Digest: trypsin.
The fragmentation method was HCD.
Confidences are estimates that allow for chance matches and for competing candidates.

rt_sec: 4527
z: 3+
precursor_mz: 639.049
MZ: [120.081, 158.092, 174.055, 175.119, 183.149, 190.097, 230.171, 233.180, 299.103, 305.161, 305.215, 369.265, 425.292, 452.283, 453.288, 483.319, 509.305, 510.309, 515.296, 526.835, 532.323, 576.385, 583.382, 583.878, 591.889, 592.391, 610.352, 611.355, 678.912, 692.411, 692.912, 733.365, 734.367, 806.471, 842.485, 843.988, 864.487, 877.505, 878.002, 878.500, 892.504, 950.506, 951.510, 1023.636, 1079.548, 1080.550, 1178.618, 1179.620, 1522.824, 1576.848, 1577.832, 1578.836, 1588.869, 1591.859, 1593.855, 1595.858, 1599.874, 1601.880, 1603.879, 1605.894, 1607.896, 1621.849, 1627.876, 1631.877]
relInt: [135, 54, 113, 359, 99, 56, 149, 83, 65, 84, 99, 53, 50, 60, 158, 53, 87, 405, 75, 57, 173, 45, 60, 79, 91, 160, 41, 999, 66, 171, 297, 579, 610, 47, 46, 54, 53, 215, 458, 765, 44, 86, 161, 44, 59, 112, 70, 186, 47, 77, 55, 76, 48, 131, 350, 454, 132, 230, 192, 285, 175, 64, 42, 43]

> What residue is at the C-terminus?
R (arginine).

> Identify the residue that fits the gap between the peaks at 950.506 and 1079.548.
The two peaks differ by 129.042; this matches glutamate (E), residue mass 129.043.

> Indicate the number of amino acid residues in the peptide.
Residues: 10.

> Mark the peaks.
175.12 [y1], 532.32 [y4], 950.51 [y7], 1079.55 [y8], 1178.62 [y9], 369.27 [b1²⁺], 483.32 [b3²⁺], 526.84 [b4²⁺], 583.38 [b5²⁺], 692.41 [b6²⁺], 158.09 [y1-NH3], 305.16 [y2-NH3], 515.30 [y4-NH3], 733.37 [y5-NH3], 120.08 [imm. F], 305.22 [whole tag], 583.88 [b5²⁺ M+1]

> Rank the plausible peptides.
(+304.21)-K(+304.21)VESLW(+31.99)PIFR - 90%

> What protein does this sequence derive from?
Protein BUD31 homolog (BUD31, P41223), residues 42 to 51.

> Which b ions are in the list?
b1, b3, b4, b5 and b6.